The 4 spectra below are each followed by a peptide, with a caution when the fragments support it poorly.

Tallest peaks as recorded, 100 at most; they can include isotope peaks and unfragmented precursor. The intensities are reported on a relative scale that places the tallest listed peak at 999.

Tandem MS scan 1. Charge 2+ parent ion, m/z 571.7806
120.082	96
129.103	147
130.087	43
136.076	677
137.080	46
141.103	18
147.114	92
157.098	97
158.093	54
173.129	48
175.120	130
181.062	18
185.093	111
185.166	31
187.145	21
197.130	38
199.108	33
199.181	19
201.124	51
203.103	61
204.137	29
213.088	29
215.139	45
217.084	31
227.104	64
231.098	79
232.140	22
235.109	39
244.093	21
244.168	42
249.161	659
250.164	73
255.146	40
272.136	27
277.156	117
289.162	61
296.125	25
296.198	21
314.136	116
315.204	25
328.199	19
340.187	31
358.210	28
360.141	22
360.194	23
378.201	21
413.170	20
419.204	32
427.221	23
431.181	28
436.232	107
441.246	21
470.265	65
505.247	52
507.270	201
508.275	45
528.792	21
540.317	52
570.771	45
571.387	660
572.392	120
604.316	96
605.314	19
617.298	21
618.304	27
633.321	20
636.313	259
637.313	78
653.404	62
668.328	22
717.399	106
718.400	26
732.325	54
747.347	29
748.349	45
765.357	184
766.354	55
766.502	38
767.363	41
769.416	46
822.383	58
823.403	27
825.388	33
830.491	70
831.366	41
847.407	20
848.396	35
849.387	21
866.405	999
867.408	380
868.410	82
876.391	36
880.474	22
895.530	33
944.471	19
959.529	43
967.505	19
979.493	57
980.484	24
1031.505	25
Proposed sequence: YITEEAFGGR
Probability: 99%
Fragment ions:
- 120.082: imm. F
- 136.076: imm. Y
- 137.080: imm. Y 13C
- 158.093: y1-17
- 175.120: y1
- 187.145: int(IT-28)
- 197.130: int(IT-18)
- 203.103: int(TE-28)
- 213.088: int(TE-18)
- 215.139: int(IT)
- 231.098: int(TE)
- 232.140: y2
- 249.161: a2
- 250.164: a2 13C
- 272.136: y3-17
- 277.156: b2
- 289.162: y3
- 360.141: int(TEE)
- 360.194: b3-18
- 378.201: b3
- 419.204: y4-17
- 431.181: int(TEEA)
- 436.232: y4
- 507.270: y5
- 508.275: y5 13C
- 618.304: y6-18
- 636.313: y6
- 637.313: y6 13C
- 747.347: y7-18
- 765.357: y7
- 766.354: y7 13C
- 767.363: y7 13C2
- 848.396: y8-18
- 866.405: y8
- 867.408: y8 13C
- 868.410: y8 13C2
- 979.493: y9

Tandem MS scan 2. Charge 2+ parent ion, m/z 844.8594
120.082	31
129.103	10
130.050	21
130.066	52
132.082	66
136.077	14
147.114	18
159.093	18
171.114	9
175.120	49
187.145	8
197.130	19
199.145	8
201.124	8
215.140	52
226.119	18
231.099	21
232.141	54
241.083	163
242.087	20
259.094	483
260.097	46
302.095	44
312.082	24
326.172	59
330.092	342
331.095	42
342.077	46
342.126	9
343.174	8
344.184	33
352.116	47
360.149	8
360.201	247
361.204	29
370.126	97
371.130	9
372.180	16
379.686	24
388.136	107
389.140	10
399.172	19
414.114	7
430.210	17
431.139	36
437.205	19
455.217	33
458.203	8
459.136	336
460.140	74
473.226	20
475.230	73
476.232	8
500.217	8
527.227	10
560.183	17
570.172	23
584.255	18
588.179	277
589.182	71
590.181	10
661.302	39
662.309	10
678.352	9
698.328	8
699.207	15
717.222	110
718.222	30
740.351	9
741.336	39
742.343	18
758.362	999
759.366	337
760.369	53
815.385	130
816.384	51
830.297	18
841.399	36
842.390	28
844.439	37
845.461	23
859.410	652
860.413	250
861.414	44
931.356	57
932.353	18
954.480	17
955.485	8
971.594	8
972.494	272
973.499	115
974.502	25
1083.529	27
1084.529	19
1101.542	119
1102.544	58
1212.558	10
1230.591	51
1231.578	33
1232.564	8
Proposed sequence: C[Pyro-carbamidomethyl]WEEEITPWDQGR
Probability: 75%
Fragment ions:
- 159.093: imm. W
- 175.120: y1
- 187.145: int(IT-28)
- 197.130: int(IT-18)
- 215.140: int(IT)
- 231.099: int(EE-28)
- 232.141: y2
- 241.083: int(EE-18)
- 242.087: int(EE-18) 13C
- 259.094: int(EE)
- 260.097: int(EE) 13C
- 302.095: a2
- 312.082: b2-18
- 326.172: int(EIT-18)
- 330.092: b2
- 331.095: b2 13C
- 343.174: y3-17
- 344.184: int(EIT)
- 360.201: y3
- 361.204: y3 13C
- 370.126: int(EEE-18)
- 371.130: int(EEE-18) 13C
- 372.180: int(EEI)
- 379.686: y6^2
- 388.136: int(EEE)
- 389.140: int(EEE) 13C
- 430.210: y7^2
- 431.139: a3
- 458.203: y4-17
- 459.136: b3
- 460.140: b3 13C
- 473.226: int(EEIT)
- 475.230: y4
- 476.232: y4 13C
- 500.217: int(TPWD)
- 527.227: int(PWDQ)
- 560.183: a4
- 570.172: b4-18
- 588.179: b4
- 589.182: b4 13C
- 590.181: b4 13C2
- 699.207: b5-18
- 717.222: b5
- 718.222: b5 13C
- 740.351: y6-18
- 741.336: y6-17
- 742.343: y6-17 13C
- 758.362: y6
- 759.366: y6 13C
- 760.369: y6 13C2
- 841.399: y7-18
- 842.390: y7-17
- 859.410: y7
- 860.413: y7 13C
- 861.414: y7 13C2
- 931.356: b7
- 932.353: b7 13C
- 954.480: y8-18
- 955.485: y8-18 13C
- 972.494: y8
- 973.499: y8 13C
- 974.502: y8 13C2
- 1083.529: y9-18
- 1084.529: y9-18 13C
- 1101.542: y9
- 1102.544: y9 13C
- 1230.591: y10

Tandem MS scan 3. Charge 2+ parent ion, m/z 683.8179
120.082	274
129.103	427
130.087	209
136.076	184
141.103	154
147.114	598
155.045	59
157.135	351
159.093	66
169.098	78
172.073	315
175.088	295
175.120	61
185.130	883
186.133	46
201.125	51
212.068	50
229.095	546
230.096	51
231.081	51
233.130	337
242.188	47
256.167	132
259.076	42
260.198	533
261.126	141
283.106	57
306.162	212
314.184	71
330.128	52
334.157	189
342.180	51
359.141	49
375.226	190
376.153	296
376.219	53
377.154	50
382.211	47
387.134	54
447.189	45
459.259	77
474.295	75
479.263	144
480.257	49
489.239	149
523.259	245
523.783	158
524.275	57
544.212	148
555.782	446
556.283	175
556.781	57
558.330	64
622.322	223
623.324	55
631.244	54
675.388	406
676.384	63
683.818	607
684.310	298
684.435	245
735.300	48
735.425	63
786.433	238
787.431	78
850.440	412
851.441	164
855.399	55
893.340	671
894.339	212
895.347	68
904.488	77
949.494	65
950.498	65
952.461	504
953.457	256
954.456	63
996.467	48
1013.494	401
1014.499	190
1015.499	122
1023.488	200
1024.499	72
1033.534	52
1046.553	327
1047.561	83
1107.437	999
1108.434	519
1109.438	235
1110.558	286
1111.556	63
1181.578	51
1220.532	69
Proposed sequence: M[Oxidation]E[Dehydrated]GVESFDVDIK
Probability: 85%
Fragment ions:
- 120.082: imm. F
- 129.103: y1-18
- 130.087: y1-17
- 147.114: y1
- 231.081: a2
- 242.188: y2-18
- 259.076: b2
- 260.198: y2
- 375.226: y3
- 474.295: y4
- 544.212: b5
- 631.244: b6
- 683.818: p^2
- 893.340: b8
- 894.339: b8 13C
- 895.347: b8 13C2
- 952.461: y8
- 953.457: y8 13C
- 954.456: y8 13C2
- 1033.534: y9-18
- 1107.437: b10
- 1108.434: b10 13C
- 1109.438: b10 13C2
- 1220.532: b11

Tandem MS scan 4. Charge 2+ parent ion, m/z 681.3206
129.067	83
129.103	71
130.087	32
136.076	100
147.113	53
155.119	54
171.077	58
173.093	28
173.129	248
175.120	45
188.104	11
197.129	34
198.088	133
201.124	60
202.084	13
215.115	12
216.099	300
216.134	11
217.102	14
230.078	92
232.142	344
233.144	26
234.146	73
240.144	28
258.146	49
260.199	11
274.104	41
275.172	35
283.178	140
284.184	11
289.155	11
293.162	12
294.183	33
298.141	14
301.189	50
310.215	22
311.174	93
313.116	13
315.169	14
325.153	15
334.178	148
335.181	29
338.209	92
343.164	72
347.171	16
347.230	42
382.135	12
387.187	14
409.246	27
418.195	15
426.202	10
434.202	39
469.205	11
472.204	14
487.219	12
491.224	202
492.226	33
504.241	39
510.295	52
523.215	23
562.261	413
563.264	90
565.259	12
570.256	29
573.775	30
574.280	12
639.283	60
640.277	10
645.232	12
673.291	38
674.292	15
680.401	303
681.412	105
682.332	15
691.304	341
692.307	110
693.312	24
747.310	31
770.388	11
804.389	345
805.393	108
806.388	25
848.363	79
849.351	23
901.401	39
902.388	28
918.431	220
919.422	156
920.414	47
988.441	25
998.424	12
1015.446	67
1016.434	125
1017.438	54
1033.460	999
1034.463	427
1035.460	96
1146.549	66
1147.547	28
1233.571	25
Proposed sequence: GASINN[Deamidated]LEAGSDGR
Probability: 50%
Runners-up: GASIN[Deamidated]NLEAGSDGR [45%]
Fragment ions, taking the likeliest candidate:
- 129.067: b2
- 173.129: int(SI-28)
- 175.120: y1
- 188.104: a3
- 198.088: b3-18
- 201.124: int(SI)
- 202.084: int(NN[Deamidated]-28)
- 215.115: y2-17
- 216.099: b3
- 217.102: b3 13C
- 230.078: int(NN[Deamidated])
- 232.142: y2
- 233.144: y2 13C
- 311.174: b4-18
- 315.169: int(SIN)
- 343.164: int(INN[Deamidated])
- 347.171: y3
- 426.202: b5-17
- 434.202: y4
- 472.204: int(NN[Deamidated]LE)
- 491.224: y5
- 492.226: y5 13C
- 562.261: y6
- 563.264: y6 13C
- 565.259: y11-17^2
- 573.775: y11^2
- 574.280: y11^2 13C
- 673.291: y7-18
- 674.292: y7-18 13C
- 691.304: y7
- 692.307: y7 13C
- 693.312: y7 13C2
- 804.389: y8
- 805.393: y8 13C
- 901.401: y9-18
- 902.388: y9-17
- 919.422: y9
- 1015.446: y10-18
- 1016.434: y10-17
- 1017.438: y10-17 13C
- 1033.460: y10
- 1034.463: y10 13C
- 1035.460: y10 13C2
- 1146.549: y11
- 1147.547: y11 13C
- 1233.571: y12

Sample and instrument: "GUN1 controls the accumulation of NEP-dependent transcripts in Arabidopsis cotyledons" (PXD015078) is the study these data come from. Species sampled: Arabidopsis thaliana. The digesting enzyme was trypsin. Measurements were performed with Q Exactive as the instrument.